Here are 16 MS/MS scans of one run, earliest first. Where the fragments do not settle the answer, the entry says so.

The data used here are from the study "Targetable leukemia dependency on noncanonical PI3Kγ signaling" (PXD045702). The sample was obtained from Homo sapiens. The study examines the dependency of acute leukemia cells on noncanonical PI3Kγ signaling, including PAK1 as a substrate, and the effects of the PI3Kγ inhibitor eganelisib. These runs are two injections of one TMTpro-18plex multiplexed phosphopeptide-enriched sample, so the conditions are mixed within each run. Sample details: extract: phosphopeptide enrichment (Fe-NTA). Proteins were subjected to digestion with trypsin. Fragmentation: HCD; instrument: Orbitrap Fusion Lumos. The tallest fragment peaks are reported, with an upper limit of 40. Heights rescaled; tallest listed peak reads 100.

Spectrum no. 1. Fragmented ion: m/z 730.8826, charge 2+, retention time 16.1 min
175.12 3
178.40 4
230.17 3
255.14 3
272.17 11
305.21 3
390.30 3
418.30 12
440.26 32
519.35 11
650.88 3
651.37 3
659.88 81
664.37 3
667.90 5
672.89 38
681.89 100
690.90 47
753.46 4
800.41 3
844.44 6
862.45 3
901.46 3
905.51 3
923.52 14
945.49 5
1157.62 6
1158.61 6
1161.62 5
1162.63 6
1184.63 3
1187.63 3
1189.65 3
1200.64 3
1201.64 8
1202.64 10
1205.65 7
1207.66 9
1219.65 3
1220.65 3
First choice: [TMTpro]-ITPHT[Phospho]SPAPR
ID confidence: 55%
Lower-ranked matches: [TMTpro]-ITPHTS[Phospho]PAPR (confidence 40%)
Protein: PAN2-PAN3 deadenylation complex subunit PAN3 (PAN3, Q58A45); Taxon: Homo sapiens
Assigned peaks (first sequence):
y_1	175.12
y_2-NH3	255.14
y_2	272.17
tag ion	305.21
a_1	390.30
b_1	418.30
y_4	440.26
b_2	519.35
prec-H3PO4 2+	681.89
b_4	753.46
y_8-H3PO4	844.44
b_6-H3PO4	923.52
y_9-H3PO4	945.49

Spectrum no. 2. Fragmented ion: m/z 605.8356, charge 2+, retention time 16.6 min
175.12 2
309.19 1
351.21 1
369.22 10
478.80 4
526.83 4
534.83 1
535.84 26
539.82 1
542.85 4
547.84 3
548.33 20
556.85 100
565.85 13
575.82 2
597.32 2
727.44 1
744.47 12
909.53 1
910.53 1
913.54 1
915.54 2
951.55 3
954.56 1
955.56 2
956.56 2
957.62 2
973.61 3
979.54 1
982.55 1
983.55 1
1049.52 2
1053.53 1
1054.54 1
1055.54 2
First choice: [TMTpro]-TRLS[Phospho]PPR
ID confidence: 80%
Lower-ranked matches: [TMTpro]-T[Phospho]RLSPPR (confidence 10%)
Protein: RNA-binding protein 14 (RBM14, Q96PK6); Taxon: Homo sapiens
Assigned peaks (first sequence):
y_1	175.12
y_3-H2O	351.21
y_3	369.22
prec-H3PO4 2+	556.85
prec-NH3 2+	597.32
b_4-H3PO4	744.47

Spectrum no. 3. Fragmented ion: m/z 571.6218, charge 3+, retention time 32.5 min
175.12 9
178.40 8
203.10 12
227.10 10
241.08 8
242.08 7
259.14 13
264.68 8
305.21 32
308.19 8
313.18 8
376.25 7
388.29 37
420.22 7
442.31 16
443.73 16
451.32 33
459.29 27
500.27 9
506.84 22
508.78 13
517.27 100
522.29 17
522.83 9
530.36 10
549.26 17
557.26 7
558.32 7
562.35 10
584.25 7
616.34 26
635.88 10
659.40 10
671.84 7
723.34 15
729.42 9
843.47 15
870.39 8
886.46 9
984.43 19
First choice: [TMTpro]-AT[Phospho]PSENLVPSSAR
ID confidence: 99%
Error: -1.8 ppm; Protein: Cleavage and polyadenylation specificity factor subunit 7 (CPSF7, Q8N684); Taxon: Homo sapiens
Assigned peaks:
y_1	175.12
y_5 2+	259.14
tag ion	305.21
b_1	376.25
y_4	420.22
b_2-H3PO4	459.29
y_5	517.27
b_2	557.26
y_6	616.34
b_4-H2O	723.34
y_7	729.42
y_8	843.47
b_5	870.39
b_6-H3PO4	886.46
b_6	984.43

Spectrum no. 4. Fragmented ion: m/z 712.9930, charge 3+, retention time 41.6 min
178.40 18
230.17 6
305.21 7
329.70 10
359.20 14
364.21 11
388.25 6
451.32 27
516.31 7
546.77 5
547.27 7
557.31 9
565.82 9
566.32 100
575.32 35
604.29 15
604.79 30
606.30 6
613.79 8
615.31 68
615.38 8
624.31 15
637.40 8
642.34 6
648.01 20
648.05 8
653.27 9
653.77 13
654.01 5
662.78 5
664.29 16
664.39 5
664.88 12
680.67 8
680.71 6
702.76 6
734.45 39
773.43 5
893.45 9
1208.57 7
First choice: [TMTpro]-RQS[Phospho]S[Phospho]SYDDPWK[TMTpro]
ID confidence: 40%
Lower-ranked matches: [TMTpro]-RQS[Phospho]SS[Phospho]YDDPWK[TMTpro] (confidence 30%); [TMTpro]-RQS[Phospho]SSY[Phospho]DDPWK[TMTpro] (confidence 15%)
Assigned peaks (first sequence):
tag ion	305.21
b_3-H3PO4 2+	329.70
y_1	451.32
y_2	637.40
b_8-H3PO4 2+	653.27
b_8-H3PO4 2+ iso1	653.77
y_3	734.45

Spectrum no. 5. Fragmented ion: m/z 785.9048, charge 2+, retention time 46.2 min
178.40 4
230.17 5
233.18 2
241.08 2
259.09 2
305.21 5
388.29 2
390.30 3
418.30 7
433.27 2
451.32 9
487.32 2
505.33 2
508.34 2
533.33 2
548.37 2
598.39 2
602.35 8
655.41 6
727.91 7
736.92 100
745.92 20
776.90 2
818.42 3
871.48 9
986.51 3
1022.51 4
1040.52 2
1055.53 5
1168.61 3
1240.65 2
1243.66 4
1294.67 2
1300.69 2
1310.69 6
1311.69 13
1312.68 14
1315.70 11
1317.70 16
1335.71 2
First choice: [TMTpro]-IS[Phospho]DSEGFK[TMTpro]
ID confidence: 98%
Error: +0.9 ppm; Protein: Splicing factor, proline- and glutamine-rich (SFPQ, P23246); Taxon: Homo sapiens
Assigned peaks:
tag ion	305.21
a_1	390.30
b_1	418.30
y_1	451.32
b_2-H3PO4	487.32
y_2	598.39
b_3-H3PO4	602.35
y_3	655.41
prec-H3PO4 2+	736.92
prec-H2O 2+	776.90
b_5-H3PO4	818.42
y_5	871.48
y_6	986.51
b_7-H3PO4	1022.51
y_7-H3PO4	1055.53

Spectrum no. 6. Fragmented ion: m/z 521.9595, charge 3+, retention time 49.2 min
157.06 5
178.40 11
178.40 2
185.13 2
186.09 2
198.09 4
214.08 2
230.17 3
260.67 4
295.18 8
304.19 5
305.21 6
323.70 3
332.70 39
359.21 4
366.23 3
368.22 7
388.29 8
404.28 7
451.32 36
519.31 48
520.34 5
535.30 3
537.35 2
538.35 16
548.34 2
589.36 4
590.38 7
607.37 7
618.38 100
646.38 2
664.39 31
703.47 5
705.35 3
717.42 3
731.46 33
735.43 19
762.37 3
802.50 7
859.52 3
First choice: [TMTpro]-VDVIAGS[Phospho]SK[TMTpro]
ID confidence: 95%
Lower-ranked matches: [TMTpro]-VDVIAGSS[Phospho]K[TMTpro] (confidence 5%)
Error: +0.0 ppm; Protein: Bromodomain-containing protein 4 (BRD4, O60885); Taxon: Homo sapiens
Assigned peaks (first sequence):
int(IA)	185.13
y_2-H2O 2+	260.67
y_3-H3PO4 2+	304.19
tag ion	305.21
y_4-H3PO4 2+	332.70
y_5-H3PO4 2+	368.22
b_1	404.28
y_1	451.32
b_2	519.31
y_2-H2O	520.34
y_2	538.35
a_3	590.38
y_3-H3PO4	607.37
b_3	618.38
y_4-H3PO4	664.39
a_4	703.47
y_3	705.35
b_4	731.46
y_5-H3PO4	735.43
y_4	762.37
b_5	802.50
b_6	859.52

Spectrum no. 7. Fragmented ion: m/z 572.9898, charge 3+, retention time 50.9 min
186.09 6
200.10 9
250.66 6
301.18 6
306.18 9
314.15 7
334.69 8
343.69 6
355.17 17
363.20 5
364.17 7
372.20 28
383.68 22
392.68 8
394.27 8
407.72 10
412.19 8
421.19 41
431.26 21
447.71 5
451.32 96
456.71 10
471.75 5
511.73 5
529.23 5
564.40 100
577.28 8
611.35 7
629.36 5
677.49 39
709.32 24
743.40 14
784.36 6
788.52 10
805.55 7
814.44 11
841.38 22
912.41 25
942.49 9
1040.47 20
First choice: [TMTpro]-GS[Phospho]PTGGAQLLK[TMTpro]
ID confidence: 99%
Error: +0.4 ppm; Protein: Ribosomal RNA processing protein 1 homolog B (RRP1B, Q14684); Taxon: Homo sapiens
Assigned peaks:
int(GGA)	186.09
int(AQ)	200.10
int(GGAQ)	314.15
b_2-H3PO4	431.26
y_1	451.32
b_2	529.23
y_2	564.40
b_4-H3PO4	629.36
y_3	677.49
b_4-H2O	709.32
b_6-H3PO4	743.40
b_5	784.36
y_4-NH3	788.52
y_4	805.55
b_7-H3PO4	814.44
b_6	841.38
b_7	912.41
b_8-H3PO4	942.49
b_8	1040.47

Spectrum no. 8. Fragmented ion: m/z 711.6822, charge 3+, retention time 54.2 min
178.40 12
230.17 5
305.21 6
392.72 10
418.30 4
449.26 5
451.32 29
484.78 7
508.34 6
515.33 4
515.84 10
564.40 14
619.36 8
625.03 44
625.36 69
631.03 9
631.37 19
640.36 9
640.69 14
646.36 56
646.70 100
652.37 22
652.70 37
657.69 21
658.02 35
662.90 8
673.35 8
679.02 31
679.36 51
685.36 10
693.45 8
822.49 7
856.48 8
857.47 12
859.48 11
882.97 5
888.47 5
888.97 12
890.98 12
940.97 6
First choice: [TMTpro]-S[Phospho]RQGS[Phospho]LAM[Oxidation]EELK[TMTpro]
ID confidence: 90%
Error: +0.6 ppm; Protein: Leukosialin (SPN, P16150); Taxon: Homo sapiens
Assigned peaks:
tag ion	305.21
y_1	451.32
y_2	564.40
y_9-H3PO4 2+	640.36
prec-H3PO4 3+	679.02
prec-H3PO4 3+ iso1	679.36
y_3	693.45
y_4	822.49

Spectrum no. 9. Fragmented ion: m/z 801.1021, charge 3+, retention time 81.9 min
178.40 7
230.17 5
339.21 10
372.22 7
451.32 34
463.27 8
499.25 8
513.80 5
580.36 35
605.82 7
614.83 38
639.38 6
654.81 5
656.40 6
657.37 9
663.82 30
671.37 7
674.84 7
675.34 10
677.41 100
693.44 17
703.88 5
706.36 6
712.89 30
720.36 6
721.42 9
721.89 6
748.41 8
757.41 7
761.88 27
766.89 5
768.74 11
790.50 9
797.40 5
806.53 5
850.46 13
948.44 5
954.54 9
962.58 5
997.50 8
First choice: [TMTpro]-LTHSLS[Phospho]TSDITAIPEK[TMTpro]
ID confidence: 70%
Lower-ranked matches: [TMTpro]-LTHS[Phospho]LSTSDITAIPEK[TMTpro] (confidence 20%)
Protein: Protein Mdm4 (MDM4, O15151); Taxon: Homo sapiens
Assigned peaks (first sequence):
y_3 2+	339.21
b_4 2+	372.22
y_1	451.32
b_6-H3PO4 2+	463.27
b_7-H3PO4 2+	513.80
y_2	580.36
b_9-H3PO4 2+	614.83
b_9-H2O 2+	654.81
b_3	656.40
b_9 2+	663.82
b_10-H3PO4 2+	671.37
y_3	677.41
b_10 2+	720.36
b_11-H3PO4 2+	721.89
b_12-H3PO4 2+	757.41
b_11-H2O 2+	761.88
y_4	790.50
b_12-H2O 2+	797.40
y_6	962.58

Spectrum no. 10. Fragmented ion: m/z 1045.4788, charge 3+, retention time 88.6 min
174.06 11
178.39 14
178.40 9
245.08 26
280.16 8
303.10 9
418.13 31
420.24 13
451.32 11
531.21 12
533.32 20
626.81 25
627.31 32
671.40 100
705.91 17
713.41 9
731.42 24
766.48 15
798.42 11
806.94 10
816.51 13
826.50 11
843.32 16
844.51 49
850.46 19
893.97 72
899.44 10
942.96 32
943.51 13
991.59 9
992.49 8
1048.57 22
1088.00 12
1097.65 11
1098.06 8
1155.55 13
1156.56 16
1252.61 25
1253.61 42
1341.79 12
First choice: [Acetyl]-MEDLDQS[Phospho]PLVSSSDS[Phospho]PPRPQPAFK[TMTpro]
ID confidence: 95%
Error: +3.3 ppm; Protein: Reticulon-4 (RTN4, Q9NQC3); Taxon: Homo sapiens
Assigned peaks:
b_1	174.06
int(ED)	245.08
b_2	303.10
b_3	418.13
y_1	451.32
b_4	531.21
y_9 2+	671.40
y_10-H3PO4 2+	705.91
y_4	766.48
y_12-H3PO4 2+	806.94
b_7-H3PO4	843.32
y_13-H3PO4 2+	850.46
y_14-H3PO4 2+	893.97
y_13 2+	899.44
y_14 2+	942.96
y_15-H3PO4 2+	943.51
y_6	991.59
y_15 2+	992.49
y_17-H3PO4 2+	1048.57
y_20-H3PO4 2+	1253.61
y_9	1341.79

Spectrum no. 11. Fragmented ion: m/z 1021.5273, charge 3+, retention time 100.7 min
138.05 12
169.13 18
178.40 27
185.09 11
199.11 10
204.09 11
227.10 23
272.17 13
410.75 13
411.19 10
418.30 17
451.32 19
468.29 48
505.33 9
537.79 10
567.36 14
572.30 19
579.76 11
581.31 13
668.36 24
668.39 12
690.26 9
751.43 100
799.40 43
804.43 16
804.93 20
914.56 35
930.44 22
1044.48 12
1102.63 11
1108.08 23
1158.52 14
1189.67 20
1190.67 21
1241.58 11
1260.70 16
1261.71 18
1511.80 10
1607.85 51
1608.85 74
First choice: [TMTpro]-ISYT[Phospho]PPESPVPSYASSTPLHVPVPR
ID confidence: 98%
Error: +3.7 ppm; Protein: Transcription factor ETV6 (ETV6, P41212); Taxon: Homo sapiens
Assigned peaks:
int(SP)	185.09
int(TP)	199.11
int(PE)	227.10
y_2	272.17
int(PPES)	411.19
b_1	418.30
y_4	468.29
b_2	505.33
y_5	567.36
b_3	668.39
b_4-H3PO4	751.43
y_15 2+	804.43
y_15 2+ iso1	804.93
y_8	914.56
y_10	1102.63
y_11	1189.67
y_11 iso1	1190.67
b_8-H2O	1241.58
y_12	1260.70
y_12 iso1	1261.71
y_15	1607.85
y_15 iso1	1608.85

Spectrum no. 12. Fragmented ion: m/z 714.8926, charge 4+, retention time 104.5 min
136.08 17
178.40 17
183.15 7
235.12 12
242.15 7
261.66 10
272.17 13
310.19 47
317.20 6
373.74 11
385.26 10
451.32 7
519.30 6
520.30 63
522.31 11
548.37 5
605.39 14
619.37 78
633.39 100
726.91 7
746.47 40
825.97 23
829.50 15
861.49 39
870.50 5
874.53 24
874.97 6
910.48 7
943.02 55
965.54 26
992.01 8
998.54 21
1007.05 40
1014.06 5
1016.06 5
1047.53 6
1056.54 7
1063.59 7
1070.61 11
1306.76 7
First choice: [TMTpro]-TNILQYASTRPPTLS[Phospho]PIPHIPR
ID confidence: 90%
Lower-ranked matches: [TMTpro]-TNILQYASTRPPT[Phospho]LSPIPHIPR (confidence 5%)
Error: +1.0 ppm; Protein: Retinoblastoma-associated protein (RB1, P06400); Taxon: Homo sapiens
Assigned peaks (first sequence):
imm(Y)	136.08
int(PH)	235.12
int(LQ)	242.15
y_4 2+	261.66
y_2	272.17
y_5 2+	310.19
y_3	385.26
b_2	520.30
y_4	522.31
a_3	605.39
y_5	619.37
b_3	633.39
b_10 2+	726.91
b_4	746.47
y_15-H3PO4 2+	825.97
y_7	829.50
y_16-H3PO4 2+	861.49
b_5	874.53
y_16 2+	910.48
y_17-H3PO4 2+	943.02
b_15-H3PO4 2+	965.54
y_17 2+	992.01
y_18-H3PO4 2+	1007.05
b_16-H3PO4 2+	1014.06
y_18-NH3 2+	1047.53
y_19-H3PO4 2+	1063.59
b_17-H3PO4 2+	1070.61
y_12-H3PO4	1306.76

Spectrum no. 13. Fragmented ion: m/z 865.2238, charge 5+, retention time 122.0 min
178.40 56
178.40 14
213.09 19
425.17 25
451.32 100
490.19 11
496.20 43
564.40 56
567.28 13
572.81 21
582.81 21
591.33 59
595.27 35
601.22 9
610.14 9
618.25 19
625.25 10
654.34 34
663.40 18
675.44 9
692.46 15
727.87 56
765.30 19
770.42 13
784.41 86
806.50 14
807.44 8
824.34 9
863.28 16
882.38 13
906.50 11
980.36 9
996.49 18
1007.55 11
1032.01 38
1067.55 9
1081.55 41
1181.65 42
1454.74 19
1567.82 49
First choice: [TMTpro]-GTNVMVTHYFLPPDDAVPS[Phospho]DDDLGTVPDYNQLK[TMTpro]
ID confidence: 65%
Lower-ranked matches: [TMTpro]-GTNVMVTHYFLPPDDAVPSDDDLGT[Phospho]VPDYNQLK[TMTpro] (confidence 25%)
Protein: Host cell factor 1 (HCFC1, P51610); Taxon: Homo sapiens
Assigned peaks (first sequence):
int(PD)	213.09
int(PPDD)	425.17
y_1	451.32
int(PDYN)	490.19
int(PPDDA)	496.20
y_2	564.40
b_8 2+	572.81
y_7-NH3 2+	582.81
y_7 2+	591.33
int(PPDDAV)	595.27
int(PS[Phospho]DDD)	610.14
int(PDYNQ)	618.25
b_9 2+	654.34
y_3-NH3	675.44
y_3	692.46
b_10 2+	727.87
b_11 2+	784.41
y_4	806.50
b_5	807.44
b_6	906.50
b_15 2+	996.49
b_7	1007.55
b_16 2+	1032.01
b_17 2+	1081.55
y_7	1181.65
b_10	1454.74
b_11	1567.82

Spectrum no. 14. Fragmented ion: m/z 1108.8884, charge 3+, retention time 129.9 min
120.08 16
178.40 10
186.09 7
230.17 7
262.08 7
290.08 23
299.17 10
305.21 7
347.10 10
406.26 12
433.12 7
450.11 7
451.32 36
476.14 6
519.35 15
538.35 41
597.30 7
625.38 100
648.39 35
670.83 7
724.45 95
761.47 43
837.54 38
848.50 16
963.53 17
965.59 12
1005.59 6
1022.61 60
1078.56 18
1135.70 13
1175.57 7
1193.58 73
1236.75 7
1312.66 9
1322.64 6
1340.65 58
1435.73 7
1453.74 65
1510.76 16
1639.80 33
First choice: [TMTpro]-TIELSDDDFLGEC[Carbamidomethyl]EC[Carbamidomethyl]TLGQIVSSK[TMTpro]
ID confidence: 99%
Error: +1.1 ppm; Protein: Copine-3 (CPNE3, O75131); Taxon: Homo sapiens
Assigned peaks:
imm(F)	120.08
int(GQ)	186.09
int(C[Carbamidomethyl]T)	262.08
int(EC[Carbamidomethyl])	290.08
int(LGQ)	299.17
tag ion	305.21
int(GEC[Carbamidomethyl])	347.10
b_1	406.26
int(SDDD)	433.12
int(C[Carbamidomethyl]EC[Carbamidomethyl])	450.11
y_1	451.32
int(GEC[Carbamidomethyl]E)	476.14
b_2	519.35
y_2	538.35
y_3	625.38
b_3	648.39
y_4	724.45
b_4	761.47
y_5	837.54
b_5	848.50
b_6	963.53
y_6	965.59
y_7-NH3	1005.59
y_7	1022.61
b_7	1078.56
y_8	1135.70
b_8-H2O	1175.57
b_8	1193.58
y_9	1236.75
a_9	1312.66
b_9-H2O	1322.64
b_9	1340.65
b_10-H2O	1435.73
b_10	1453.74
b_11	1510.76
b_12	1639.80

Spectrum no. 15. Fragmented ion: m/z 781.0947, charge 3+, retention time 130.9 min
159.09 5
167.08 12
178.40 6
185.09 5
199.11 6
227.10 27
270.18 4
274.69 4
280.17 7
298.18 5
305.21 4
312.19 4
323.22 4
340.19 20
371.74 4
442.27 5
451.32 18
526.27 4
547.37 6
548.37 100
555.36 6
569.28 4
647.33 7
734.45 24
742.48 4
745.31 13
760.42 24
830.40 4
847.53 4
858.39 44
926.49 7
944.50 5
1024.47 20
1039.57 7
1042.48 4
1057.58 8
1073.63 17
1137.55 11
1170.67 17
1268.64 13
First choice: [TMTpro]-SGS[Phospho]ELPSILPEIWPK[TMTpro]
ID confidence: 70%
Lower-ranked matches: [TMTpro]-S[Phospho]GSELPSILPEIWPK[TMTpro] (confidence 30%)
Protein: Sororin (CDCA5, Q96FF9); Taxon: Homo sapiens
Assigned peaks (first sequence):
imm(W)	159.09
int(PS-H2O)	167.08
int(PS)	185.09
int(PE-CO)	199.11
int(PE)	227.10
y_2 2+	274.69
int(LPS-H2O)	280.17
int(LPS)	298.18
tag ion	305.21
int(ELP)	340.19
y_1	451.32
int(PEIW)	526.27
y_2	548.37
b_4-H3PO4	647.33
y_3	734.45
b_4	745.31
b_5-H3PO4	760.42
a_5	830.40
y_4	847.53
b_5	858.39
b_7-H3PO4	944.50
b_7-H2O	1024.47
b_7	1042.48
b_8-H3PO4	1057.58
y_6	1073.63
b_8-H2O	1137.55
b_9-H3PO4	1170.67
b_9	1268.64

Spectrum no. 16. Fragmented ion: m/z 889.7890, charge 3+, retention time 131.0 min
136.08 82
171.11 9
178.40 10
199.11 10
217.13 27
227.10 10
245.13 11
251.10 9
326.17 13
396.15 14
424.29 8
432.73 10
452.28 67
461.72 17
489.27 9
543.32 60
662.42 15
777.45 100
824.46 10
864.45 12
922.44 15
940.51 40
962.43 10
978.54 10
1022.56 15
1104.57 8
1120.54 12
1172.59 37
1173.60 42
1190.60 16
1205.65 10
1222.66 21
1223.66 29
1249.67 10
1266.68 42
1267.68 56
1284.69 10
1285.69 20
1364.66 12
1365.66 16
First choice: [TMTpro]-FPLDYYSIPFPTPTT[Phospho]PLTGR
ID confidence: 80%
Lower-ranked matches: [TMTpro]-FPLDYYSIPFPTPT[Phospho]TPLTGR (confidence 10%)
Protein: Ubiquitin-associated protein 2-like (UBAP2L, Q14157); Taxon: Homo sapiens
Assigned peaks (first sequence):
imm(Y)	136.08
int(PT-CO)	171.11
int(PT)	199.11
int(PF-CO)	217.13
int(PF)	245.13
int(YS)	251.10
int(PLD)	326.17
a_1	424.29
b_1	452.28
y_8 2+	461.72
y_5	543.32
b_3	662.42
b_4	777.45
y_8-H3PO4	824.46
y_8	922.44
b_5	940.51
y_10-H3PO4	1022.56
y_10	1120.54
b_7-H2O	1172.59
b_7-H2O iso1	1173.60
b_7	1190.60
y_12-H3PO4	1266.68
y_12-H3PO4 iso1	1267.68
y_12	1364.66
y_12 iso1	1365.66